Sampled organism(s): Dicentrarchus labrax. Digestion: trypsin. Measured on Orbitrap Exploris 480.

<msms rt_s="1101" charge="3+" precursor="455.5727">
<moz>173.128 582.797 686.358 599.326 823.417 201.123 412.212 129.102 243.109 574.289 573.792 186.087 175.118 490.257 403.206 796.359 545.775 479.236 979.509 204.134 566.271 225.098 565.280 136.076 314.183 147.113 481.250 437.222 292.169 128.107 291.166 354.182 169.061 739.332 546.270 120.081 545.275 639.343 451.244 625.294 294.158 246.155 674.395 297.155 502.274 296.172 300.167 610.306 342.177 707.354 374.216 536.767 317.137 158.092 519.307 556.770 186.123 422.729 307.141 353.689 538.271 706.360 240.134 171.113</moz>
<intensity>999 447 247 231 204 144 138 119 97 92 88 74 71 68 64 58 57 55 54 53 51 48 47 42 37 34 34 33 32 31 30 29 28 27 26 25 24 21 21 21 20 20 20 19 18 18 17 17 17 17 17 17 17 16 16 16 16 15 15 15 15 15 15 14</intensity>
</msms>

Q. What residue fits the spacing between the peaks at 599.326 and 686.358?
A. Observed difference: 87.032. Matching residue: serine (S). Residue mass: 87.032.

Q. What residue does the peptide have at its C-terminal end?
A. Arginine, written R.

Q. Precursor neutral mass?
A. It is 1363.696 Da, since (m/z − 1.00728) × 3 gives that value.

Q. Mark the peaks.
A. 175.118: y1 +R; 246.155: y2 +A; 374.216: y3 +Q; 502.274: y4 +Q; 599.326: y5 +P; 300.167: y5++; 686.358: y6 +S; 823.417: y7 +H; 412.212: y7++; 979.509: y9 +GV; 490.257: y9++; 582.797: y11++ +GQ; 639.343: y12++ +L; 201.123: b2 +SL; 158.092: y1-NH3; 403.206: y7-H2O++; 481.250: y9-H2O++; 545.275: y10-H2O++; 545.775: y10-NH3++; 573.792: y11-H2O++; 574.289: y11-NH3++; 240.134: b3-H2O; 173.128: a2; 186.087: int(GQ); 225.098: int(HS); 243.109: int(GQG); 294.158: int(GVH)

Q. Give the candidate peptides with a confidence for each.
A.
  SLGQGVHSPQQAR 0.99
Looks chimeric with: IGNGETYR, 2+, precursor 455.22. Ions: 171.113: b2; 342.177: b4; 625.294: y5; 739.332: y6; 796.359: y7